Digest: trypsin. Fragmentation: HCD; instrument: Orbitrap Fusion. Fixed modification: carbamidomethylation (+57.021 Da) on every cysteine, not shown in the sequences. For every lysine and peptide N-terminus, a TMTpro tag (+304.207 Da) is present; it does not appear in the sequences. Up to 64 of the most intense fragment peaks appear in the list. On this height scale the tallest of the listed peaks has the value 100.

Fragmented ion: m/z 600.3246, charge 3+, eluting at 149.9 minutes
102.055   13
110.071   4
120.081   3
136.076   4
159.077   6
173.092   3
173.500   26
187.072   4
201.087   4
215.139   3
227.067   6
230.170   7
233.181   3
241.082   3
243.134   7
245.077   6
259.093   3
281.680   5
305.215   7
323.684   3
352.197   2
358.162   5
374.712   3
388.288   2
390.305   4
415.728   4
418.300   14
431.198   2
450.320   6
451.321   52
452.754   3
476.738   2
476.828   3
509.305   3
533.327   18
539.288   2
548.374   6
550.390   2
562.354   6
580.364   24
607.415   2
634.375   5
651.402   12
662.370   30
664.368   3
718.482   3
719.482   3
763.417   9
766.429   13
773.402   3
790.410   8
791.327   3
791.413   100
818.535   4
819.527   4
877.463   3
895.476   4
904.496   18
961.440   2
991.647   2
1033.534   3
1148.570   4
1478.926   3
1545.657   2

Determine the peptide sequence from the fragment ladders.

The 3+ precursor ion, m/z 600.3246, has neutral mass 1797.952 Da.

y ions in order from the C-terminus, measured from water plus a proton (19.018):
y1 451.321: +432.303 = K(+304.21)
y2 580.364: +129.043 = E
y3 651.402: +71.038 = A
y4 766.429: +115.027 = D
y5 895.476: +129.047 = E
Remaining mass between the last y ion and MH+: 903.48 = an unread stretch

b series (read from the N-terminus; start 1.007, a proton):
b1 418.300: +417.293 = L/I with the terminal +304.21
b2 533.327: +115.027 = D
b3 662.370: +129.043 = E
b4 791.413: +129.043 = E
b5 904.496: +113.083 = L/I
b6 1033.534: +129.038 = E
b7 1148.570: +115.036 = D
What remains between the final b ion and the whole peptide (MH+, less water)? 632.38 = an unread stretch

The matching sequence is LDEELEDAEK, which has a calculated mass of 1797.949 Da. The masses do not tell L from I, so that choice is not read from the ladders.

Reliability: 99%
Peak annotations:
- b_4, 791.413
- y_1, 451.321
- b_3, 662.370
- y_2, 580.364
- b_5, 904.496
- b_2, 533.327
- b_1, 418.300
- imm E, 102.055
- y_4, 766.429
- y_3, 651.402
- a_4, 763.417
- int(EL), 243.134
- cleaved tag, 305.215
- y_2-H2O, 562.354
- int(DE), 245.077
- int(DA-CO), 159.077
- int(DE-H2O), 227.067
- int(LED), 358.162
- a_3, 634.375
- y_2-H2O++, 281.680
- int(AE), 201.087
- int(DA), 187.072
- y_5, 895.476
- a_1, 390.305
- b_7, 1148.570
- int(AE-CO), 173.092
- b_4-H2O, 773.402
- int(EL-CO), 215.139
- b_6, 1033.534
- y_4-H2O++, 374.712
- y_5-H2O, 877.463
- int(EE-H2O), 241.082
- int(EE), 259.093